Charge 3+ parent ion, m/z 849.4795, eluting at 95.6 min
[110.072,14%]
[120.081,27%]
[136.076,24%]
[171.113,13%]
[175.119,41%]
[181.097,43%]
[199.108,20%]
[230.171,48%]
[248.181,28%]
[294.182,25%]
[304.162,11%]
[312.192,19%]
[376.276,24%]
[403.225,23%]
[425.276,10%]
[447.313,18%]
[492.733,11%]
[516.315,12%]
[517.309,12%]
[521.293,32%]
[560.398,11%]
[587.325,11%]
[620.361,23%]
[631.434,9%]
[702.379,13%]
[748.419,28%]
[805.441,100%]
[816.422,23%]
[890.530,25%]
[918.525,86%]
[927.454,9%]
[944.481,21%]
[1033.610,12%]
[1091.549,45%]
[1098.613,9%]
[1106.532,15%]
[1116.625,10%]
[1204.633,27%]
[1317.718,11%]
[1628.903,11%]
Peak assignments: y1 +R at 175.119; y2 +E at 304.162; y4 +LV at 516.315; y6 +GE at 702.379; y7 +N at 816.422; y8 +Q at 944.481; y9 +F at 1091.549; y10 +L at 1204.633; y11 +L at 1317.718; y14 +PTL at 1628.903; b2 +[TMT6plex]-YQ at 521.293; b3 +V at 620.361; b4 +Q at 748.419; b5 +G at 805.441; b6 +I at 918.525; b8 +PT at 1116.625; y8-NH3 at 927.454; b8-H2O at 1098.613; a6 at 890.530; internal-GI at 171.113; internal-PT-H2O at 181.097; internal-PT at 199.108; internal-IPT-H2O at 294.182; internal-IPT at 312.192; internal-IPTL at 425.276; imm F at 120.081; imm Y at 136.076; whole tag at 230.171
Suggested sequence: [TMT6plex]-YQVQGIPTLLLFQNGELVER
Probability correct: 0.99
PTMs: a TMT 6/10/11-plex tag on the N-terminus | Formula: C114[13C]4H189N28[15N]O33 | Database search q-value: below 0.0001 | Observed mass: 2545.417 Da

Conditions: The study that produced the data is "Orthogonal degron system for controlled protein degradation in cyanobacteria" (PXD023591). Source species: Synechococcus elongatus PCC 7942 = FACHB-805. Conditions of this sample: strain: PCC 7942; method: TMT labelling, nanoLC-MS/MS Q Exactive HF-X, HCD DDA; mixed conditions: uninduced, 2 h induced, 4 h induced degron system (3 replicates each). Protein cleavage by trypsin.